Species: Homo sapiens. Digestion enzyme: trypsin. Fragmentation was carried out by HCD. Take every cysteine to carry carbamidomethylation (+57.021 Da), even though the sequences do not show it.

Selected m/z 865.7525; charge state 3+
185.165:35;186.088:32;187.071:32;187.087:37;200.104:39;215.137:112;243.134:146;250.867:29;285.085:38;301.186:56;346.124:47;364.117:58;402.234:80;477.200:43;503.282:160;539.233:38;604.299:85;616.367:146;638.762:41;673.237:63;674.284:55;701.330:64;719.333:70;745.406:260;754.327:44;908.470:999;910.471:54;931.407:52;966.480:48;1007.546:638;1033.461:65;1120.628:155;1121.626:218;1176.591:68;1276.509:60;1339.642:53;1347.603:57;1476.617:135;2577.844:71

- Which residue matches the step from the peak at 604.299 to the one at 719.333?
  A difference of 115.034 is observed; it matches aspartate (D), residue mass 115.027.

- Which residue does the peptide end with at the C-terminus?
  Lysine [K].

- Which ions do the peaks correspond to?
  y3 (301.19); y4 (402.23); y5 (503.28); y6 (616.37); y7 (745.41); y8 (908.47); y9 (1007.55); y10 (1120.63); b2 (243.13); b5 (604.30); b6 (719.33); b8 (931.41); b11 (1276.51); a2 (215.14); int(DA) (187.07); int(AQ) (200.10); int(DTE) (346.12); int(TM[Oxidation]D) (364.12); int(LTM[Oxidation]D) (477.20)

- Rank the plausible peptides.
  ELLTM[Oxidation]DPDTEDAQLVYEITTGPK
Chance of being right: 99%

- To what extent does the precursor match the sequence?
  Against the calculated m/z of 865.7509, the error is +1.8 ppm.